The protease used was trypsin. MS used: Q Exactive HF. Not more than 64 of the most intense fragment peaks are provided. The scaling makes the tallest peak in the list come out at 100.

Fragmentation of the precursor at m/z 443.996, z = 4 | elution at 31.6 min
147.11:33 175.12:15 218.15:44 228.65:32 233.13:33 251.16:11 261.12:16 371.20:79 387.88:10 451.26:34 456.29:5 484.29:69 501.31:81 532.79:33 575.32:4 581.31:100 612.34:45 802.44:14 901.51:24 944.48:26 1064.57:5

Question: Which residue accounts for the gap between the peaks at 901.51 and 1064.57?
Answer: Between the peaks lies a gap of 163.06, matching tyrosine (Y), for which the residue mass is 163.06.

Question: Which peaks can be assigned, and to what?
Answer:
* 147.11 = y1
* 218.15 = y2
* 802.44 = y7
* 901.51 = y8
* 451.26 = y8++
* 1064.57 = y9
* 532.79 = y9++
* 581.31 = y10++
* 387.88 = y10+++
* 371.20 = b3
* 484.29 = b4
* 612.34 = b5
* 456.29 = a4
* 233.13 = int. PY-CO
* 261.12 = int. PY

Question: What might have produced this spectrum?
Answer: VRDLQPYVGRELEAK
Confidence in the match: 0.99

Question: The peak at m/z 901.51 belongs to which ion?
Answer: That peak, m/z 901.51, is y8: the last 8 residues (VGRELEAK), charge 1+.

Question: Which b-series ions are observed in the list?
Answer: b3, b4 and b5.

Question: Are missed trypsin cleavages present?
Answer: missed=2; after R2 and R10.